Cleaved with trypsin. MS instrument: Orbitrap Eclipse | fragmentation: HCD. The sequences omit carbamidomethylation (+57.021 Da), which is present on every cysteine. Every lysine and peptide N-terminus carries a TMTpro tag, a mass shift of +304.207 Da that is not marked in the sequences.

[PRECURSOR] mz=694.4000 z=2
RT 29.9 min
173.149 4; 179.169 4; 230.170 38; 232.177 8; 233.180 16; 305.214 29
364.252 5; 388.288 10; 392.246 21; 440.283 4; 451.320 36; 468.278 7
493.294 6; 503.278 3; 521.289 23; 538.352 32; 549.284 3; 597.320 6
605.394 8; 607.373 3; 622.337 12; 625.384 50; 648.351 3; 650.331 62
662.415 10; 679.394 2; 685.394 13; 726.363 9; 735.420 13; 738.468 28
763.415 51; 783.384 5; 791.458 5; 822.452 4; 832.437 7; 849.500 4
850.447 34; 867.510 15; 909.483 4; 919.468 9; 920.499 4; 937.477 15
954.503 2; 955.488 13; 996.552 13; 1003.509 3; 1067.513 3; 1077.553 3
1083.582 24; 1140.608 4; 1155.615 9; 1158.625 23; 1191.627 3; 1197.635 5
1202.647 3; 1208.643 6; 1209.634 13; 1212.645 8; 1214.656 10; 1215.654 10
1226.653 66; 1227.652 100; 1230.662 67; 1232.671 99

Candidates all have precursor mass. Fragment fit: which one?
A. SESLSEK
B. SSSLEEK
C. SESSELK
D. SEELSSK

Candidate D, SEELSSK. b and y ions matched in the spectrum: 6 for A, 5 for B, 6 for C and 12 for D.

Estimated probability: 99%
Annotated peaks:
- cleaved tag, 305.214
- a1, 364.252
- b1, 392.246
- y1, 451.320
- a2, 493.294
- b2-H2O, 503.278
- b2, 521.289
- y2, 538.352
- y3-H2O, 607.373
- a3, 622.337
- y3, 625.384
- b3, 650.331
- precursor-H2O 2+, 685.394
- a4, 735.420
- y4, 738.468
- b4, 763.415
- a5, 822.452
- b5-H2O, 832.437
- y5-H2O, 849.500
- b5, 850.447
- y5, 867.510
- a6, 909.483
- b6-H2O, 919.468
- b6, 937.477
- y6, 996.552